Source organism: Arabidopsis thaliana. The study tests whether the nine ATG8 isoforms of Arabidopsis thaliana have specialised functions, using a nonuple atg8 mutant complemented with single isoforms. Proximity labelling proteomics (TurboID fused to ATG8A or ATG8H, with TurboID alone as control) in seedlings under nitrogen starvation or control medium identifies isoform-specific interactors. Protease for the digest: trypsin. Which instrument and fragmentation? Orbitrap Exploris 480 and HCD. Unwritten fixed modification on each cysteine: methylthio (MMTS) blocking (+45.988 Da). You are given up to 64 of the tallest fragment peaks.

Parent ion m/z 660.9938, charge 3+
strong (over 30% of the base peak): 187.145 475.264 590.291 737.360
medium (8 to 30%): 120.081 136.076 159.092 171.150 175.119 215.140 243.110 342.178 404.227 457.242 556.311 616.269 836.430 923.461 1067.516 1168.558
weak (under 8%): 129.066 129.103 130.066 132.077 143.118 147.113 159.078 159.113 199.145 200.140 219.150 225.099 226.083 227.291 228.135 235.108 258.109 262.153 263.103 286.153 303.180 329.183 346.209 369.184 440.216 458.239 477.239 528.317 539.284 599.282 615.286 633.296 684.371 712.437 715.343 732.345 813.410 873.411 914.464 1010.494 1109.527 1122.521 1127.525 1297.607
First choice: TINQVQETGSSVFDATQR, 99%
Calculated monoisotopic mass: 1979.9548 Da
Matched intensity: 75%
Neutral mass: 1979.960 Da
Assignments:
imm(F) 120.081
int(TG) 159.078
y1+ 175.119
a2+ 187.145
int(IN-CO) 200.140
b2+ 215.140
int(IN) 228.135
int(FD-CO) 235.108
int(NQ) 243.110
int(QE) 258.109
int(FD) 263.103
y2-NH3+ 286.153
y2+ 303.180
b3+ 329.183
int(NQV) 342.178
y6++ 369.184
y3+ 404.227
b4-NH3+ 440.216
b4+ 457.242
y4-NH3+ 458.239
y4+ 475.264
a5+ 528.317
b5-NH3+ 539.284
b5+ 556.311
y5+ 590.291
b6+ 684.371
y6+ 737.360
b7+ 813.410
y7+ 836.430
b8+ 914.464
y8+ 923.461
y9+ 1010.494
y10+ 1067.516
y11+ 1168.558
y12+ 1297.607